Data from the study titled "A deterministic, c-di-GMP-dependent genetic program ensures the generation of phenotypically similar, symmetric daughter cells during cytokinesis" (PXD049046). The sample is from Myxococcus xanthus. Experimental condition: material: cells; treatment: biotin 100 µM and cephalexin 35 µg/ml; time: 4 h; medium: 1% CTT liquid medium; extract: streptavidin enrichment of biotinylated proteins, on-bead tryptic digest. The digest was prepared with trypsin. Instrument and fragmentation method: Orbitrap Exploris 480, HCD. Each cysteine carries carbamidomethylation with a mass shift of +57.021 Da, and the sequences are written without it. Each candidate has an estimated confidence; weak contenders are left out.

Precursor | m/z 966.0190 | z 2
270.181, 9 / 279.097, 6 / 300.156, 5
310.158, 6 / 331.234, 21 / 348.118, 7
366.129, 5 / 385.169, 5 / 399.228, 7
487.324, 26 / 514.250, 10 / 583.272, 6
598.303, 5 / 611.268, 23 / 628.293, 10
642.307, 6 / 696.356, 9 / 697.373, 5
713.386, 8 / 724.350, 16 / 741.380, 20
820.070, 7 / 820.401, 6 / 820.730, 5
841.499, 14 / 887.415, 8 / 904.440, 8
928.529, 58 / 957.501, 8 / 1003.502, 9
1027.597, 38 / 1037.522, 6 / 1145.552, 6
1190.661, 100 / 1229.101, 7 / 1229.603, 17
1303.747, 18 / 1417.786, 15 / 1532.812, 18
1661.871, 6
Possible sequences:
1. VGLEDNIYVSK[Biotin]GVLAK [0.90]
Modifications: biotinylation on K11; Molecular formula: C87H143N21O26S; Intensity explained: 81%; Bond coverage: 10 of 15; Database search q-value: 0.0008
Fragment assignments:
331.23,y3
487.32,y5
841.50,y6
928.53,y7
1027.60,y8
1190.66,y9
1303.75,y10
1417.79,y11
1532.81,y12
1661.87,y13
270.18,b3
399.23,b4
514.25,b5
628.29,b6
741.38,b7
904.44,b8
1003.50,b9
611.27,b6-NH3
724.35,b7-NH3
887.42,b8-NH3
713.39,a7
957.50,precursor-NH3++
300.16,GLE internal
598.30,VSK[Biotin]G internal